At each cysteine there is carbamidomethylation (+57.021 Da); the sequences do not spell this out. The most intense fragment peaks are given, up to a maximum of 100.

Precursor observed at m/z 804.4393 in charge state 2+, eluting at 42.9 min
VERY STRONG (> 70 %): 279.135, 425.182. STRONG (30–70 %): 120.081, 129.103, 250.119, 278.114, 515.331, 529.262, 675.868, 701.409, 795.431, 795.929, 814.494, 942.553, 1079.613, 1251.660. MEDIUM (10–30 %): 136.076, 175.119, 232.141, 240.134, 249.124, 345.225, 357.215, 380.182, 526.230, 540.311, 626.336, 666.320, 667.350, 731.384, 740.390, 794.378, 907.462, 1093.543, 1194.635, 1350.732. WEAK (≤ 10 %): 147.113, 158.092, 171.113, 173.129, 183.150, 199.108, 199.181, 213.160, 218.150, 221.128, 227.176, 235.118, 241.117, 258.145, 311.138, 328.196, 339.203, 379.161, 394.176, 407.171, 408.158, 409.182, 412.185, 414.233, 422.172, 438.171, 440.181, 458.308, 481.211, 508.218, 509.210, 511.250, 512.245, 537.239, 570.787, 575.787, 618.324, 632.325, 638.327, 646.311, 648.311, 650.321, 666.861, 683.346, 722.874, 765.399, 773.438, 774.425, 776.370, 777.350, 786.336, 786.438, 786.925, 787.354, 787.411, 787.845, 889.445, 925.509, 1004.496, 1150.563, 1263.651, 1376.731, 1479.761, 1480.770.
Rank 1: KEVGDHQLWGLLGR
Conf.: almost certain, 99%
Elemental formula: C72H114N22O20; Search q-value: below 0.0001; Neutral mass: 1606.864 Da; Order taken from the database: none
Assignments: y1-NH3 = 158.092; internal GL = 171.113; y1 = 175.119; internal LL-CO = 199.181; internal LL = 227.176; y2 = 232.141; b2-H2O = 240.134; b2-NH3 = 241.117; b2 = 258.145; y3-NH3 = 328.196; b3-H2O = 339.203; y3 = 345.225; b3 = 357.215; internal VGDH = 409.182; b4 = 414.233; internal GDHQ = 438.171; y4 = 458.308; b5-H2O = 511.250; b5-H2O isotope = 512.245; y5 = 515.331; b5 = 529.262; y9²⁺ = 540.311; b10²⁺ = 575.787; y11²⁺ = 626.336; b11²⁺ = 632.325; a6 = 638.327; b6-H2O = 648.311; b6 = 666.320; y12-H2O²⁺ = 666.861; y12-NH3²⁺ = 667.350; y12²⁺ = 675.868; y6 = 701.409; y13-H2O²⁺ = 731.384; y13²⁺ = 740.390; b7-H2O = 776.370; b7-NH3 = 777.350; b7 = 794.378; prec-H2O²⁺ = 795.431; prec-NH3²⁺ = 795.929; y7 = 814.494; b8-H2O = 889.445; b8 = 907.462; y8 = 942.553; y9 = 1079.613; b9 = 1093.543; b10 = 1150.563; y10 = 1194.635; y11 = 1251.660; b11 = 1263.651; y12 = 1350.732; b12 = 1376.731; y13 = 1479.761; y13 isotope = 1480.770

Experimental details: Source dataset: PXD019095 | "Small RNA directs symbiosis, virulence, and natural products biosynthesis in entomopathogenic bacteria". Material from Photorhabdus laumondii was analysed. Enzymatic digestion was performed using trypsin. The instrument was Q Exactive.